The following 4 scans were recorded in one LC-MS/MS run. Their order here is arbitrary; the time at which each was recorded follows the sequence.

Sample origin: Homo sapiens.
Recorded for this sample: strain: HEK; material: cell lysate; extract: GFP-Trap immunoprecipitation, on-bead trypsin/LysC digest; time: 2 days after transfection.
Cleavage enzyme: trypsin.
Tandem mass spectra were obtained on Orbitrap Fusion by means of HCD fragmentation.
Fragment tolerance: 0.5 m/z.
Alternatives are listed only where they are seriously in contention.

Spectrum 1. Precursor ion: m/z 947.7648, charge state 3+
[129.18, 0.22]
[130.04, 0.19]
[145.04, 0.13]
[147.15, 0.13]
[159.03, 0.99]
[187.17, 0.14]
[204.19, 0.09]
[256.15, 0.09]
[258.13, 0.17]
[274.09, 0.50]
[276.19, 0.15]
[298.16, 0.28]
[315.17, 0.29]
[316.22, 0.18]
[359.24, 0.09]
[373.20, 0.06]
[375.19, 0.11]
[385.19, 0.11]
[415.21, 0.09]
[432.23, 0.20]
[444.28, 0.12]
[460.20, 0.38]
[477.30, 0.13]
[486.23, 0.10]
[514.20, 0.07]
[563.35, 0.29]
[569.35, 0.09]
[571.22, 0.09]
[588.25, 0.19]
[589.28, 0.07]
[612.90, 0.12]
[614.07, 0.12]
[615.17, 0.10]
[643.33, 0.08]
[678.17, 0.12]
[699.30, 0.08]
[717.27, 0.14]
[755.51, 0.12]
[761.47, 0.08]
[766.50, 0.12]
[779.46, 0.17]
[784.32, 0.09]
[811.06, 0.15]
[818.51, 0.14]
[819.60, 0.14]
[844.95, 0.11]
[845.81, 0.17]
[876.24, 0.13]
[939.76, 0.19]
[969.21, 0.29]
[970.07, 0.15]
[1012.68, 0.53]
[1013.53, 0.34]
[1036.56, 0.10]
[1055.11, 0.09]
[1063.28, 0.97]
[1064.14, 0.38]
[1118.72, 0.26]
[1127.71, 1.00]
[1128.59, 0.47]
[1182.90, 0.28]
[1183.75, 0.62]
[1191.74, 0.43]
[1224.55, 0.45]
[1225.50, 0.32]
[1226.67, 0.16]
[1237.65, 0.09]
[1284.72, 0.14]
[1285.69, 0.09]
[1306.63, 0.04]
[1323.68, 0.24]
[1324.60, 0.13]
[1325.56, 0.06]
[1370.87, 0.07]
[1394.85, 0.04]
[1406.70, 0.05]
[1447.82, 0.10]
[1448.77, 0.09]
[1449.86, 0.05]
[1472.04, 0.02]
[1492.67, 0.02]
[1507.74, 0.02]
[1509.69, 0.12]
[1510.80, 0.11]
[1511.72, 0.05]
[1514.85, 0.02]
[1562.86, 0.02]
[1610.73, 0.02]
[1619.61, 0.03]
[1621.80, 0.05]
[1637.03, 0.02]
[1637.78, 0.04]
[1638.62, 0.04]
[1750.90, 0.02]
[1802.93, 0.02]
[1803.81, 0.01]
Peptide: SGEWQETSGEIQWVSTEKTDGTEEK
Posterior probability: 0.99
Matched peaks:
- 129.18: y1-H2O+
- 145.04: b2+
- 147.15: y1+
- 159.03: Imm-W
- 256.15: b3-H2O+
- 258.13: y2-H2O+
- 274.09: b3+
- 276.19: y2+
- 432.23: a4+
- 460.20: b4+
- 563.35: y5+
- 569.35: y10++
- 571.22: b5-NH3+
- 588.25: b5+
- 589.28: b5+ iso1
- 612.90: y11++
- 678.17: y6+
- 699.30: b6-H2O+
- 717.27: b6+
- 755.51: y13++
- 761.47: y7-H2O+
- 779.46: y7+
- 876.24: y15++
- 969.21: y17++
- 1012.68: y18++
- 1036.56: y9+
- 1063.28: y19++
- 1118.72: y20-H2O++
- 1127.71: y20++
- 1191.74: y21++
- 1224.55: y11+
- 1225.50: y11+ iso1
- 1284.72: y22++
- 1306.63: y12-NH3+
- 1323.68: y12+
- 1324.60: y12+ iso1
- 1492.67: y13-NH3+
- 1509.69: y13+
- 1510.80: y13+ iso1
- 1637.78: y14+
- 1638.62: y14+ iso1
- 1750.90: y15+
RT (min): 53.0

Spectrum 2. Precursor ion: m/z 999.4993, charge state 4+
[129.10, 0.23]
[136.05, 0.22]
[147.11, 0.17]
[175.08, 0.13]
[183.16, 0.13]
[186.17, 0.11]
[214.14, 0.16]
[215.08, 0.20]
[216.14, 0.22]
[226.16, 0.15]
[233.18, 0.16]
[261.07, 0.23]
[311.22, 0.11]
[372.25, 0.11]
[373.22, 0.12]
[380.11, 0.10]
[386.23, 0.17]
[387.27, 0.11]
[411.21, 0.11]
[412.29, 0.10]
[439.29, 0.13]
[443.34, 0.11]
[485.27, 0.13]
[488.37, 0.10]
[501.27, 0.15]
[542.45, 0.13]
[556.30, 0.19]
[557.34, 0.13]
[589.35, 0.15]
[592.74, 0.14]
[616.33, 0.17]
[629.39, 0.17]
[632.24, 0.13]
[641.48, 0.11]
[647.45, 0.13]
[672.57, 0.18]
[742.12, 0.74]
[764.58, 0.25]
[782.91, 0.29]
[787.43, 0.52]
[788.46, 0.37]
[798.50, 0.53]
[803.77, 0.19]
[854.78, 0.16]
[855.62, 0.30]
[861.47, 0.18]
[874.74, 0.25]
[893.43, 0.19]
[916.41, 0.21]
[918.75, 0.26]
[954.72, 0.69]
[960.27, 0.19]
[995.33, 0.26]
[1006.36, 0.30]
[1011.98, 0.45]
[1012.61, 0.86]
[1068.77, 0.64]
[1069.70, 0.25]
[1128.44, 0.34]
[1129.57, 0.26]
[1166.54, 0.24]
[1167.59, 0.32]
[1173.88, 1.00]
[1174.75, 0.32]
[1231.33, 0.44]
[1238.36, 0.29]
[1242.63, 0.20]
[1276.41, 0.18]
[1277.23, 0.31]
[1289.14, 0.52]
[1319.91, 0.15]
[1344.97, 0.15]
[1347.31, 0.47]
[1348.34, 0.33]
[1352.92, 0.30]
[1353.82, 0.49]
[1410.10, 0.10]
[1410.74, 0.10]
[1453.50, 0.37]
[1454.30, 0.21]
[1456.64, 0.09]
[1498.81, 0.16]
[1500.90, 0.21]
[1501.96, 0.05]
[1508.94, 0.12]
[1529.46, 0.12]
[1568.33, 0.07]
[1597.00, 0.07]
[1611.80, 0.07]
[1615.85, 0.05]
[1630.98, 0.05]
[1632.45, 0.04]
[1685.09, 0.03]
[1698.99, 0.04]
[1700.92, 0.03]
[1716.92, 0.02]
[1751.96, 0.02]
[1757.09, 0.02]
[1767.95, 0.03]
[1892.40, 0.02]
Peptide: MEDGSLDITQSIEDDPLLDAQLLPHHSLQAHFRPR
Posterior probability: 0.99
Matched peaks:
- 175.08: y1+
- 233.18: a2+
- 261.07: b2+
- 411.21: y3-NH3+
- 556.30: y9++
- 742.12: y12++
- 782.91: y20+++
- 798.50: y13++
- 861.47: b8+
- 893.43: y7-H2O+
- 954.72: y16++
- 995.33: parent-H2O++++
- 1011.98: y17++ or y26+++
- 1068.77: y18++
- 1173.88: y20++
- 1231.33: y21++
- 1289.14: y22++
- 1410.10: y24++
- 1453.50: y25++
RT (min): 78.8

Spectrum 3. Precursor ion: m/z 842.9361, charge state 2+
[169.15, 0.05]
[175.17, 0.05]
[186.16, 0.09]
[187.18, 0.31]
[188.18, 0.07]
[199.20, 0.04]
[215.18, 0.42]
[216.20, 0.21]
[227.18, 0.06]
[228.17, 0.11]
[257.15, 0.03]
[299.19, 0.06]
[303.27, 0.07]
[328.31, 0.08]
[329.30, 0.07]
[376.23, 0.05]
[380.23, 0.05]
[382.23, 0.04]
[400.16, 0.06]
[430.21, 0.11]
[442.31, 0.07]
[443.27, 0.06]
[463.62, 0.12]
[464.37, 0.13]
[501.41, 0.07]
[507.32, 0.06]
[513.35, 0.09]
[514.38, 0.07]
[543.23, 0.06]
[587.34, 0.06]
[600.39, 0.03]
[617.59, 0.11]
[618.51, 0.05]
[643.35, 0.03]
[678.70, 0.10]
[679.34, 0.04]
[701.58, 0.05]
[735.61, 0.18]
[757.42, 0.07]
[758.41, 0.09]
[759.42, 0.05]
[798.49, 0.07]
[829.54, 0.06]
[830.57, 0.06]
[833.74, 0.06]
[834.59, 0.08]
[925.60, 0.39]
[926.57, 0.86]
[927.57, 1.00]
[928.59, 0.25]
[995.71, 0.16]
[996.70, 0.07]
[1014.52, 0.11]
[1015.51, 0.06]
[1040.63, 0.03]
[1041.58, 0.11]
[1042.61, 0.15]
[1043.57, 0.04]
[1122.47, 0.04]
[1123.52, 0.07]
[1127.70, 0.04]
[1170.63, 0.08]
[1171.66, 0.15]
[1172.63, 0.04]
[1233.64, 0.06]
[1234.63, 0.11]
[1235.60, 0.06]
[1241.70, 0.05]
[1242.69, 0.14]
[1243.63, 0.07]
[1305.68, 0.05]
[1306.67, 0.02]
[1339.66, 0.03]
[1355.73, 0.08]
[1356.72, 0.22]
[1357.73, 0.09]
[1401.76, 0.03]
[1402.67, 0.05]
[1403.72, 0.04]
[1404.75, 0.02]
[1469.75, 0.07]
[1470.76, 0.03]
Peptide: SQLNDISSFKNIYR
Posterior probability: 0.99
Matched peaks:
- 175.17: y1+
- 199.20: b2-NH3+
- 443.27: b4+
- 464.37: y7++
- 643.35: a6+
- 735.61: y12++
- 758.41: b7+
- 759.42: b7+ iso1
- 927.57: y7+
- 928.59: y7+ iso1
- 1014.52: y8+
- 1015.51: y8+ iso1
- 1127.70: y9+
- 1234.63: b11+
- 1235.60: b11+ iso1
- 1242.69: y10+
- 1243.63: y10+ iso1
- 1339.66: y11-NH3+
- 1356.72: y11+
- 1357.73: y11+ iso1
- 1469.75: y12+
- 1470.76: y12+ iso1
RT (min): 49.0

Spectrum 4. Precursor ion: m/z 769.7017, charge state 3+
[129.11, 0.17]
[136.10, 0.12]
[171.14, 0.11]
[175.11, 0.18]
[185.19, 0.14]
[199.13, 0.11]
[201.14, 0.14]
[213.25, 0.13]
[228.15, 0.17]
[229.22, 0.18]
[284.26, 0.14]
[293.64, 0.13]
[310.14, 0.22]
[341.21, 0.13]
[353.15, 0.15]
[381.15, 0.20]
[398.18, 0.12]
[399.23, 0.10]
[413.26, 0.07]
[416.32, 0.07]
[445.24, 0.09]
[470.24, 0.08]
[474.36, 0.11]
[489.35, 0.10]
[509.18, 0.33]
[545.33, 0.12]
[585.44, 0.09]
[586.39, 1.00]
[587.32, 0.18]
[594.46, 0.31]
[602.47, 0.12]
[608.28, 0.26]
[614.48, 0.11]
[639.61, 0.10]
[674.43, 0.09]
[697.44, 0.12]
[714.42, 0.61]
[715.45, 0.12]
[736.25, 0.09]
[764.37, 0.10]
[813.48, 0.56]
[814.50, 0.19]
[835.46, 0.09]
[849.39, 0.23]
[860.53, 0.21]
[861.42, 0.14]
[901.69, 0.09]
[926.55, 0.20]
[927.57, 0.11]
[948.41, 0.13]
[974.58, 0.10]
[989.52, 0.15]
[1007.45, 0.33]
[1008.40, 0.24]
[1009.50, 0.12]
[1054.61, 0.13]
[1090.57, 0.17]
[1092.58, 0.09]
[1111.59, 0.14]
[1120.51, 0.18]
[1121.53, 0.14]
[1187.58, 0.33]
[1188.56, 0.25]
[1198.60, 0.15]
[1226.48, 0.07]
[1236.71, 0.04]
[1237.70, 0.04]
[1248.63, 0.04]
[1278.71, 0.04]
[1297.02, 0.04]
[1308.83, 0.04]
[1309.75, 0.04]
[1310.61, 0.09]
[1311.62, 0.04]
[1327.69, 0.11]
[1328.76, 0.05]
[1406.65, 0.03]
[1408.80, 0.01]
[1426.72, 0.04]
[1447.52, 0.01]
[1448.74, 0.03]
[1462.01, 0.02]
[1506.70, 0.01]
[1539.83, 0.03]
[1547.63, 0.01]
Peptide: KEVDYEAGDIPTEWEAWIR
Posterior probability: 0.99
Matched peaks:
- 136.10: Imm-Y
- 175.11: y1+
- 474.36: y3+
- 545.33: y4+
- 585.44: y9-H2O++
- 594.46: y9++
- 674.43: y5+
- 764.37: b6+
- 835.46: b7+
- 860.53: y6+
- 861.42: y6+ iso1
- 989.52: y7+
- 1007.45: b9+
- 1008.40: b9+ iso1
- 1090.57: y8+
- 1120.51: b10+
- 1121.53: b10+ iso1
- 1187.58: y9+
- 1188.56: y9+ iso1
RT (min): 88.1